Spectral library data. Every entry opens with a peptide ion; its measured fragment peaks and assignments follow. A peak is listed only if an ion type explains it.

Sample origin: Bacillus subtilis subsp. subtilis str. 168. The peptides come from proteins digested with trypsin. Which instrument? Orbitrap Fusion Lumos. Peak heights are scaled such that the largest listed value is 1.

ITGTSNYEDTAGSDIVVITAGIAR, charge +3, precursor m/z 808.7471
175.12 = 0.078 [y1]
216.10 = 0.611 [int AGS]
246.16 = 0.100 [y2]
359.24 = 0.115 [y3]
416.26 = 0.523 [y4]
487.30 = 0.483 [y5]
588.35 = 0.679 [y6]
701.43 = 0.867 [y7]
800.50 = 1.000 [y8]
899.57 = 0.706 [y9]
1082.46 = 0.079 [b10]
1153.50 = 0.134 [b11]
1412.58 = 0.394 [b14]
1525.66 = 0.152 [b15]
1624.73 = 0.091 [b16]
ID confidence: 99%

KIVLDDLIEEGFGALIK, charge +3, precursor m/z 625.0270
120.08 = 0.139 [imm(F)]
129.10 = 0.109 [y1-H2O]
130.09 = 0.074 [y1-NH3]
147.11 = 0.131 [y1]
243.13 = 0.090 [int IE]
260.20 = 0.126 [y2]
353.22 = 0.073 [y7++]
373.28 = 0.089 [y3]
417.74 = 0.078 [y8++]
444.32 = 0.068 [y4]
457.23 = 0.065 [int LDDL]
473.26 = 0.118 [y9-H2O++]
501.34 = 0.353 [y5]
520.31 = 0.092 [b9++]
538.80 = 0.070 [y10++]
569.37 = 0.080 [b5]
613.34 = 0.073 [b11++]
648.41 = 0.221 [y6]
684.39 = 0.342 [b6]
705.43 = 0.579 [y7]
769.48 = 0.083 [a7]
797.48 = 1.000 [b7]
834.47 = 0.417 [y8]
910.56 = 0.355 [b8]
945.50 = 0.078 [y9-H2O]
963.51 = 0.804 [y9]
1039.60 = 0.196 [b9]
1076.60 = 0.076 [y10]
1225.67 = 0.117 [b11]
ID confidence: 99%

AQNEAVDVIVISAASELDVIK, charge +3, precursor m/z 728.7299
200.10 = 0.255 [b2]
314.15 = 0.157 [b3]
359.27 = 0.212 [y3]
474.29 = 0.325 [y4]
587.38 = 0.307 [y5]
613.29 = 0.191 [b6]
716.42 = 0.255 [y6]
803.45 = 0.656 [y7]
810.36 = 0.170 [b8-NH3]
827.39 = 0.619 [b8]
874.49 = 1.000 [y8]
940.47 = 0.440 [b9]
945.52 = 0.433 [y9]
1032.56 = 0.937 [y10]
1039.54 = 0.476 [b10]
1145.64 = 0.401 [y11]
1244.71 = 0.199 [y12]
ID confidence: 99%

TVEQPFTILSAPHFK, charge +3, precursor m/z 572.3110
173.13 = 1.000 [a2]
201.12 = 0.405 [b2]
235.12 = 0.060 [int PH]
240.10 = 0.143 [int EQ-H2O]
258.11 = 0.128 [int EQ]
346.18 = 0.065 [int PFT]
393.19 = 0.058 [int SAPH]
458.23 = 0.098 [b4]
528.29 = 0.239 [y4]
538.63 = 0.091 [y14+++]
620.35 = 0.090 [y11-H2O++]
629.35 = 0.438 [y11++]
684.38 = 0.093 [y12-H2O++]
686.36 = 0.337 [y6]
693.38 = 0.061 [y12++]
748.90 = 0.201 [y13-H2O++]
757.90 = 0.455 [y13++]
758.41 = 0.518 [y13++ M+1]
799.45 = 0.253 [y7]
803.39 = 0.060 [b7]
912.53 = 0.079 [y8]
913.53 = 0.086 [y8 M+1]
1013.58 = 0.087 [y9]
1160.64 = 0.068 [y10]
1257.70 = 0.156 [y11]
ID confidence: 99%